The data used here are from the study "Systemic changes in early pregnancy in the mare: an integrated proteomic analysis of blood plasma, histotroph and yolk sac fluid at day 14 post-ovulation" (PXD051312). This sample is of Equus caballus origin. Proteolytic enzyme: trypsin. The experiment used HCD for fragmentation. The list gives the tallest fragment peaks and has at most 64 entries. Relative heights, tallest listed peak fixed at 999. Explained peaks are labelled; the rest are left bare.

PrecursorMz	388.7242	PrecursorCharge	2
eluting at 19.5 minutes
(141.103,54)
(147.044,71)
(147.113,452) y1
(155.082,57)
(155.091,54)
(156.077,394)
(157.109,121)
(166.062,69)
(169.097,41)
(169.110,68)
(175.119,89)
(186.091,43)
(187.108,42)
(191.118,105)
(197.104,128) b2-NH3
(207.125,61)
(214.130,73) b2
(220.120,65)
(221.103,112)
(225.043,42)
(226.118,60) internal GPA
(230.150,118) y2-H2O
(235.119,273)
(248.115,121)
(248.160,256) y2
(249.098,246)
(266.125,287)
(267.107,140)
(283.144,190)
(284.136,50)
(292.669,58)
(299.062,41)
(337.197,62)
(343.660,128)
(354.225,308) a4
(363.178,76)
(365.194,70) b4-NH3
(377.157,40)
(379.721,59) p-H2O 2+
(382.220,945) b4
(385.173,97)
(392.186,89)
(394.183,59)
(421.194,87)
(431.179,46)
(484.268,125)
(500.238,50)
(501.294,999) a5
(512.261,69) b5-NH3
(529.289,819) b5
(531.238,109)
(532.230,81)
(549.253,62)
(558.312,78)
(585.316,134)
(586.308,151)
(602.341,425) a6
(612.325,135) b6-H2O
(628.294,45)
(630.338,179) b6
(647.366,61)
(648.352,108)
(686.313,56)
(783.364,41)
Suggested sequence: RGPAFTK (0.95)
Mass error: -0.3 ppm
Matched intensity: 52%
Bond coverage: 4 of 6
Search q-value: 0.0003